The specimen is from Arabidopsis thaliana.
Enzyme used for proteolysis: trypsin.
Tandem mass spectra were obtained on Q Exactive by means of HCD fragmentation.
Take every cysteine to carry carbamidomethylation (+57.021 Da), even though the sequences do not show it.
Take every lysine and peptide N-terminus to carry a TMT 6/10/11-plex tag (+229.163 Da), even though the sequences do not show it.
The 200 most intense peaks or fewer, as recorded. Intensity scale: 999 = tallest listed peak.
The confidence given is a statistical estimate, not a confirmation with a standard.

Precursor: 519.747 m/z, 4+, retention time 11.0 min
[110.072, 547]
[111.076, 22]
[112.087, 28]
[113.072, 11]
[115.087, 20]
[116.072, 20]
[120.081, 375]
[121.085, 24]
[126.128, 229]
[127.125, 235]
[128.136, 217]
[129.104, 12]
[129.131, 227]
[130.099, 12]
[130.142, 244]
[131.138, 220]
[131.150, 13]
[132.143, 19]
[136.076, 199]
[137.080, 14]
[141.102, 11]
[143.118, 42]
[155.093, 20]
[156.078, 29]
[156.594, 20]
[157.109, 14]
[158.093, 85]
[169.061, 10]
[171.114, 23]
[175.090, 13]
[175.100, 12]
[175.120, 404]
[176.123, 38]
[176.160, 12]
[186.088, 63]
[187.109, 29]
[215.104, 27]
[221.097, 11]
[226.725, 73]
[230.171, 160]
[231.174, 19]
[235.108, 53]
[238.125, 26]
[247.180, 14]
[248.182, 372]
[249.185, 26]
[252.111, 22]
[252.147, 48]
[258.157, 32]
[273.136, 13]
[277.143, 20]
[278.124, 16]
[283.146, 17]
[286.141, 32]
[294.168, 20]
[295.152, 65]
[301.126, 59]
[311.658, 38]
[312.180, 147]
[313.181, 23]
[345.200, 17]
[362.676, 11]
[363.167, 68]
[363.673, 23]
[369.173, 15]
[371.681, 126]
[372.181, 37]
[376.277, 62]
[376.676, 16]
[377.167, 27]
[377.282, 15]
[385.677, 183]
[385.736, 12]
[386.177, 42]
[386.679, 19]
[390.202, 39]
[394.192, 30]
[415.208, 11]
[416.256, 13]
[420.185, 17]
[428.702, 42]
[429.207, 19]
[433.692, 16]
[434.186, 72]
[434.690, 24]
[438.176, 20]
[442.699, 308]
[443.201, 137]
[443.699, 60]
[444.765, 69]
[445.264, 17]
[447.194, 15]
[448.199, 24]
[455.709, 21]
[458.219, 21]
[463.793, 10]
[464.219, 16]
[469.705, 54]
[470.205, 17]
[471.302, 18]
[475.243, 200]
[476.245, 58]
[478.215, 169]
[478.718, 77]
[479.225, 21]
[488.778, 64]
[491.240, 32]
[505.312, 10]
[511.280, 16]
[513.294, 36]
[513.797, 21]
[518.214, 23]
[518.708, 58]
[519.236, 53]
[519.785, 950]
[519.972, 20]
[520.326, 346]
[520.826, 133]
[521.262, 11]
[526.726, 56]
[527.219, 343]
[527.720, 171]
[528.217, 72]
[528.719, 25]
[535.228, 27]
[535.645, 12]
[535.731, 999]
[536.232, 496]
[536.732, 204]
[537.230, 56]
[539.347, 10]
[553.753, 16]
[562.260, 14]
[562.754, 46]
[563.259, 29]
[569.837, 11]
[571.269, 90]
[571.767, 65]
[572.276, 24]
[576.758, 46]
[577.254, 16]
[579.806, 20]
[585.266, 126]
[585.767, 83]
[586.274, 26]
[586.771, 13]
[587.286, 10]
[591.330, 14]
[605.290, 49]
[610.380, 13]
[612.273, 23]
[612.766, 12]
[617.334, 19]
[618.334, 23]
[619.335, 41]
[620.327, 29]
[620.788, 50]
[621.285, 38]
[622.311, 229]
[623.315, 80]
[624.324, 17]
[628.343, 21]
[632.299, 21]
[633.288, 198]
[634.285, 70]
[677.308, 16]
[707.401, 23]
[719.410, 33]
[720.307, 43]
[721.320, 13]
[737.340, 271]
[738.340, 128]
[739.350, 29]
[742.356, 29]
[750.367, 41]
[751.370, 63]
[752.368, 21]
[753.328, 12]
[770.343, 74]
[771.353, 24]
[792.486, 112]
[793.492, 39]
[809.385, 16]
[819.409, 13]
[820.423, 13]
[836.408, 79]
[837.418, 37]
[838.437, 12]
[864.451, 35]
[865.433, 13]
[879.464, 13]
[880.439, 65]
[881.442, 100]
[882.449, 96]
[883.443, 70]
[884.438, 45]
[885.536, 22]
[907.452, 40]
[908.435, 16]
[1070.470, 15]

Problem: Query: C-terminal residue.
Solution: It is arginine (R).

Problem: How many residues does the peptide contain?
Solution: Its length is 15 residues.

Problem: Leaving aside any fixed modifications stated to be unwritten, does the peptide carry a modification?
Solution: No, none to report.

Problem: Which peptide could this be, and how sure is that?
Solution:
1. CENHNADVAVDFYHR (confidence 99%)

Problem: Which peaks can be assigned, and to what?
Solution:
110.072,immonium H
111.076,immonium H M+1
112.087,immonium R-NH3
120.081,immonium F
121.085,immonium F M+1
126.128,reporter
127.125,reporter
128.136,reporter
129.131,reporter
130.142,reporter
131.138,reporter
131.150,reporter
132.143,reporter M+1
136.076,immonium Y
137.080,immonium Y M+1
143.118,int. VA-CO
156.594,y2^2
157.109,y1-H2O
158.093,y1-NH3
171.114,int. VA
175.120,y1
176.123,y1 M+1
186.088,int. NA
187.109,int. DV-CO
215.104,int. DV
230.171,cleaved tag
231.174,cleaved tag M+1
238.125,y3^2
252.111,int. NH
273.136,int. YH-CO
286.141,int. ADV
294.168,y2-H2O
295.152,y2-NH3
301.126,int. YH
311.658,y4^2
312.180,y2
313.181,y2 M+1
369.173,y5^2
376.676,b4-H2O^2
377.167,b4-NH3^2
385.677,b4^2
386.177,b4^2 M+1
386.679,b4^2 M+2
390.202,b1
433.692,b5-H2O^2
434.186,b5-NH3^2
434.690,b5-NH3^2 M+1
438.176,int. HNAD
442.699,b5^2
443.201,b5^2 M+1
443.699,b5^2 M+2
448.199,int. FYH
458.219,y3-NH3
469.705,b6-NH3^2
470.205,b6-NH3^2 M+1
475.243,y3
476.245,y3 M+1
478.215,b6^2
478.718,b6^2 M+1
479.225,b6^2 M+2
526.726,b7-H2O^2
527.219,b7-NH3^2
527.720,b7-NH3^2 M+1
528.217,b7-NH3^2 M+2
528.719,b7-NH3^2 M+3
535.731,b7^2
536.232,b7^2 M+1
536.732,b7^2 M+2
537.230,b7^2 M+3
576.758,b8-NH3^2
577.254,b8-NH3^2 M+1
585.266,b8^2
585.767,b8^2 M+1
586.274,b8^2 M+2
586.771,b8^2 M+3
605.290,a3
612.273,b9-NH3^2
612.766,b9-NH3^2 M+1
620.788,b9^2
621.285,b9^2 M+1
622.311,y4
623.315,y4 M+1
624.324,y4 M+2
633.288,b3
634.285,b3 M+1
720.307,y5-NH3
721.320,y5-NH3 M+1
737.340,y5
738.340,y5 M+1
739.350,y5 M+2
742.356,a4
753.328,b4-NH3
770.343,b4
771.353,b4 M+1
836.408,y6
837.418,y6 M+1
907.452,y7

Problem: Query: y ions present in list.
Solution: y1, y2, y3, y4, y5, y6 and y7.